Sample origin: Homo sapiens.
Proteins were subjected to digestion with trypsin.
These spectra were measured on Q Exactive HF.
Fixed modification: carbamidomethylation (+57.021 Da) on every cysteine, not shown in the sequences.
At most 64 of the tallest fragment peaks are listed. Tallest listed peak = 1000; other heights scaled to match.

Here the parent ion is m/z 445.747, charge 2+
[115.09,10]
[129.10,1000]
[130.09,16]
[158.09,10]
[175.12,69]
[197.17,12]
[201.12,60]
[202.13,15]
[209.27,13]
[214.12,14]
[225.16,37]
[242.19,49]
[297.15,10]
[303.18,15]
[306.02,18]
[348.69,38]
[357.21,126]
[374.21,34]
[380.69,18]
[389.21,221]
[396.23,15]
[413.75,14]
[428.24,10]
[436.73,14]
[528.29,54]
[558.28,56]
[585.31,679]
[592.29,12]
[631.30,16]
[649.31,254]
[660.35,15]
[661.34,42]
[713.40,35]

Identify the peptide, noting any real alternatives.
LKGM[Oxidation]AAAGR
Probability: 0.99

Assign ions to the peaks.
158.09 -> y1-17, 175.12 -> y1, 214.12 -> internal AAA, 225.16 -> b2-17, 242.19 -> b2, 303.18 -> y3, 357.21 -> y8-64^2+, 374.21 -> y4, 380.69 -> y8-17^2+, 389.21 -> y8^2+, 413.75 -> prec-64^2+, 428.24 -> b4-18, 528.29 -> y6-64, 585.31 -> y7-64, 592.29 -> y6, 649.31 -> y7

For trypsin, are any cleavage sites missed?
The chain stayed uncut after K2, which makes 1.

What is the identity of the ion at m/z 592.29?
At m/z 592.29 the ion is y6, which denotes the last 6 residues (MAAAGR), charge 1+.